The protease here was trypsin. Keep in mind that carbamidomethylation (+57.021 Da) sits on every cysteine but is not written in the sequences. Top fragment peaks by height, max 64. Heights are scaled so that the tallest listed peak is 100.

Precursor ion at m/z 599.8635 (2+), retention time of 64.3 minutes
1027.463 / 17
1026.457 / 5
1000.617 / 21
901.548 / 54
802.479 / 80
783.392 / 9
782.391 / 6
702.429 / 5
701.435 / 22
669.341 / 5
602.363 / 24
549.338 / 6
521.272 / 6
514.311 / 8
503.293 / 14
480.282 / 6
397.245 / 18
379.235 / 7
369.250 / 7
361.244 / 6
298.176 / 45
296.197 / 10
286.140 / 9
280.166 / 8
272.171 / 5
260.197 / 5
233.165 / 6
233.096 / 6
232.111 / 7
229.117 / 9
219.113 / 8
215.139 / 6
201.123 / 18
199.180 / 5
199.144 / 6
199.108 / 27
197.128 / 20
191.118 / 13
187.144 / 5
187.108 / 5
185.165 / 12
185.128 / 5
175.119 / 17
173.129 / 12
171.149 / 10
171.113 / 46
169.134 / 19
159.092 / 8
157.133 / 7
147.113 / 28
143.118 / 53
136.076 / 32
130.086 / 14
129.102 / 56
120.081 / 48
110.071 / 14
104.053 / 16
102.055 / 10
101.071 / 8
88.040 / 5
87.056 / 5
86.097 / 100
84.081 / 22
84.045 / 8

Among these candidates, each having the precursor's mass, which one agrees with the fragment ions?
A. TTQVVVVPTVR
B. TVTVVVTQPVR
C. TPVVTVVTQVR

C, which is TPVVTVVTQVR. Series b and y, matched ions: 2 for A, 3 for B and 11 for C.

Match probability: 99%
What each peak is:
84.045 → imm Q-17
101.071 → imm Q
171.113 → a2
175.119 → y1
199.108 → b2
280.166 → b3-18
296.197 → int(PVV)
298.176 → b3
369.250 → a4
379.235 → b4-18
397.245 → b4
480.282 → b5-18
503.293 → y4
549.338 → y10^2
602.363 → y5
701.435 → y6
802.479 → y7
901.548 → y8
1000.617 → y9